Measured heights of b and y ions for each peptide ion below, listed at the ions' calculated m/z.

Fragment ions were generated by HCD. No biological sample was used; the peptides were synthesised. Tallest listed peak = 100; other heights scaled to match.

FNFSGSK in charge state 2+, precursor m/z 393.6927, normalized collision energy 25
{147.113, 6} <y1>
{234.145, 6} <y2>
{262.119, 37} <b2>
{291.166, 19} <y3>
{378.198, 35} <y4>
{409.187, 2} <b3>
{525.267, 100} <y5>
{639.310, 80} <y6>

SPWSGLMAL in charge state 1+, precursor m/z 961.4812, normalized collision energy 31
{185.092, 22} <b2>
{371.171, 100} <b3>
{458.203, 40} <b4>
{515.225, 55} <b5>
{628.309, 100} <b6>
{759.349, 38} <b7>
{830.387, 35} <b8>

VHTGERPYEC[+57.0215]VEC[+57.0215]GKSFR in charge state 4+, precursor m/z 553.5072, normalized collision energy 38
{175.119, 30} <y1>
{237.135, 100} <b2>
{269.161, 2} <y4++>
{297.672, 6} <y5++>
{322.187, 12} <y2>
{338.182, 8} <b3>
{377.687, 30} <y6++>
{409.219, 65} <y3>
{442.208, 5} <y7++>
{491.742, 3} <y8++>
{511.227, 6} <y12+++>
{524.246, 37} <b5>
{535.257, 9} <b9++>
{537.314, 19} <y4>
{563.261, 4} <y13+++>
{571.758, 6} <y9++>
{594.336, 69} <y5>
{606.275, 17} <y14+++>
{615.272, 15} <b10++>
{625.282, 8} <y15+++>
{636.279, 3} <y10++>
{658.965, 19} <y16+++>
{704.651, 3} <y17+++>
{754.366, 78} <y6>
{766.337, 6} <y12++>
{844.388, 2} <y13++>
{883.409, 56} <y7>
{937.420, 10} <y15++>
{982.477, 9} <y8>
{987.943, 6} <y16++>
{1069.506, 2} <b9>
{1142.508, 7} <y9>
{1271.551, 3} <y10>

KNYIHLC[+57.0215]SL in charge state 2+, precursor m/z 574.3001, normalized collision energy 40
{110.071, 100} <immonium H>
{132.102, 20} <y1>
{219.134, 26} <y2>
{243.145, 12} <b2>
{328.679, 39} <b5++>
{379.165, 22} <y3>
{385.221, 7} <b6++>
{406.208, 11} <b3>
{465.237, 3} <b7++>
{492.249, 2} <y4>
{510.253, 1} <y8++>
{519.293, 20} <b4>
{629.308, 21} <y5>
{656.352, 36} <b5>
{769.436, 8} <b6>
{905.455, 2} <y7>
{1019.498, 3} <y8>

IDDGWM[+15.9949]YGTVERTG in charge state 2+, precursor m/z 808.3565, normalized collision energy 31
{177.087, 3} <y2>
{229.118, 12} <b2>
{333.188, 20} <y3>
{344.145, 9} <b3>
{401.167, 6} <b4>
{462.231, 28} <y4>
{515.237, 5} <y9++>
{561.299, 21} <y5>
{587.246, 9} <b5>
{662.347, 18} <y6>
{694.301, 3} <y12++>
{719.368, 92} <y7>
{734.281, 8} <b6>
{882.432, 100} <y8>
{1029.467, 54} <y9>
{1215.546, 9} <y10>
{1272.568, 10} <y11>
{1387.595, 9} <y12>
{1502.622, 9} <y13>

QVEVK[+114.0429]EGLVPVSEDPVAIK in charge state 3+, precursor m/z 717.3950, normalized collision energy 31
{147.113, 8} <y1>
{228.134, 9} <b2>
{260.197, 6} <y2>
{331.234, 5} <y3>
{357.177, 7} <b3>
{456.245, 6} <b4>
{479.266, 1} <y9++>
{499.269, 4} <b8++>
{527.355, 51} <y5>
{527.793, 72} <y10++>
{577.327, 5} <y11++>
{642.382, 14} <y6>
{771.425, 8} <y7>
{827.426, 2} <b6>
{858.457, 61} <y8>
{884.447, 1} <b7>
{910.475, 1} <b16++>
{957.525, 17} <y9>
{997.531, 9} <b8>
{1054.578, 100} <y10>
{1096.600, 8} <b9>
{1153.646, 4} <y11>

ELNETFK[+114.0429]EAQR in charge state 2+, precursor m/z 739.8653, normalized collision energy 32
{175.119, 25} <y1>
{243.134, 20} <b2>
{303.178, 21} <y2>
{357.177, 18} <b3>
{373.201, 3} <y5++>
{374.215, 48} <y3>
{446.735, 6} <y6++>
{486.219, 10} <b4>
{497.259, 8} <y7++>
{503.257, 75} <y4>
{553.262, 4} <b8++>
{561.781, 10} <y8++>
{587.267, 4} <b5>
{618.802, 9} <y9++>
{675.344, 2} <y10++>
{734.336, 2} <b6>
{745.395, 70} <y5>
{892.464, 88} <y6>
{976.473, 6} <b7>
{993.511, 100} <y7>
{1105.516, 4} <b8>
{1122.554, 41} <y8>
{1236.597, 42} <y9>

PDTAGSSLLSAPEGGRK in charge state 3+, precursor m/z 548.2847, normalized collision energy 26
{147.113, 1} <y1>
{213.087, 23} <b2>
{314.135, 9} <b3>
{322.180, 56} <y6++>
{357.698, 11} <y7++>
{385.172, 5} <b4>
{401.214, 11} <y8++>
{417.257, 8} <y4>
{442.193, 2} <b5>
{457.756, 8} <y9++>
{514.298, 2} <y10++>
{529.225, 5} <b6>
{546.299, 7} <y5>
{557.814, 3} <y11++>
{601.330, 4} <y12++>
{616.257, 10} <b7>
{629.841, 32} <y13++>
{643.352, 100} <y6>
{665.360, 23} <y14++>
{714.389, 15} <y7>
{715.884, 59} <y15++>
{729.341, 23} <b8>
{773.397, 40} <y16++>
{801.421, 41} <y8>
{842.425, 6} <b9>
{914.505, 9} <y9>
{929.457, 4} <b10>
{1000.495, 3} <b11>

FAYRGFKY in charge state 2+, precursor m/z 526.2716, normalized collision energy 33
{182.081, 100} <y1>
{219.113, 38} <b2>
{310.176, 26} <y2>
{382.176, 3} <b3>
{417.219, 7} <y6++>
{435.735, 20} <b7++>
{452.737, 10} <y7++>
{457.245, 2} <y3>
{514.266, 4} <y4>
{538.277, 22} <b4>
{595.299, 32} <b5>
{670.367, 29} <y5>
{742.367, 100} <b6>
{833.430, 80} <y6>
{870.462, 81} <b7>
{904.468, 67} <y7>

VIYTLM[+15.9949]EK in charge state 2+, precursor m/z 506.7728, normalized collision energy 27
{213.160, 29} <b2>
{376.223, 1} <b3>
{400.697, 5} <y6++>
{423.191, 5} <y3>
{457.239, 1} <y7++>
{536.275, 8} <y4>
{637.323, 17} <y5>
{737.390, 8} <b6>
{800.386, 100} <y6>
{913.470, 8} <y7>

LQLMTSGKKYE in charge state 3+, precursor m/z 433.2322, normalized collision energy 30
{148.060, 30} <y1>
{242.150, 98} <b2>
{311.124, 40} <y2>
{312.671, 8} <y5++>
{355.234, 11} <b3>
{356.187, 13} <y6++>
{406.711, 87} <y7++>
{439.219, 45} <y3>
{472.231, 96} <y8++>
{528.773, 89} <y9++>
{567.314, 13} <y4>
{592.803, 23} <y10++>
{624.335, 38} <y5>
{711.367, 60} <y6>
{812.415, 100} <y7>
{943.455, 40} <y8>